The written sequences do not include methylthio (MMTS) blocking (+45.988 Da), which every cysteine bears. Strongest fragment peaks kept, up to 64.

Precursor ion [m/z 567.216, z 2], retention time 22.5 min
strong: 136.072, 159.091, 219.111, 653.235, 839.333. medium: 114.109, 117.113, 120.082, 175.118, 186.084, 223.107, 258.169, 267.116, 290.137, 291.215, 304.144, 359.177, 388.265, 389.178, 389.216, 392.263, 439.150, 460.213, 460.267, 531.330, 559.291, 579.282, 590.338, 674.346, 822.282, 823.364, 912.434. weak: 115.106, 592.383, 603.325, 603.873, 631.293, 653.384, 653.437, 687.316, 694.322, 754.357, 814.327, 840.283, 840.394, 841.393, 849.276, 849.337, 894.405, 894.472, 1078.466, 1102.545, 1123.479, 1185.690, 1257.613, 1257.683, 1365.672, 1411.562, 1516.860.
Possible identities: {"YMWVDCDR": "99%"}
Calculated monoisotopic mass: 1132.4140 Da
Measured neutral mass: 1132.417 Da
Order taken from the database: Y1-M2, V4-D5
Matched peaks:
m/z 175.118: y1
m/z 290.137: y2
m/z 439.150: y3
m/z 653.235: y5
m/z 839.333: y6
m/z 822.282: y6-NH3
m/z 136.072: a1
m/z 267.116: a2
m/z 159.091: W immonium

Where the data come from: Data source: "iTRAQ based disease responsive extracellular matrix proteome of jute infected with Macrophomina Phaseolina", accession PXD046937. Sample source (organism): Corchorus olitorius. ECM proteins extracted with CaCl2 buffer from seedlings, acetone washed, trypsin digested, iTRAQ 4-plex labelled, pooled, SCX fractionated into 8 fractions, nanoLC-MS/MS on TripleTOF 6600 in IDA mode. Conditions of this sample: run type: fraction series; material: seedling extracellular matrix; extract: CaCl2-extracted cell wall proteins; itraq mix: uninfected control (114), Macrophomina phaseolina infected 24 h (115), 48 h (116), 96 h (117); fraction: SCX fraction 8. The proteins were cleaved with trypsin. Instrument = TripleTOF 6600.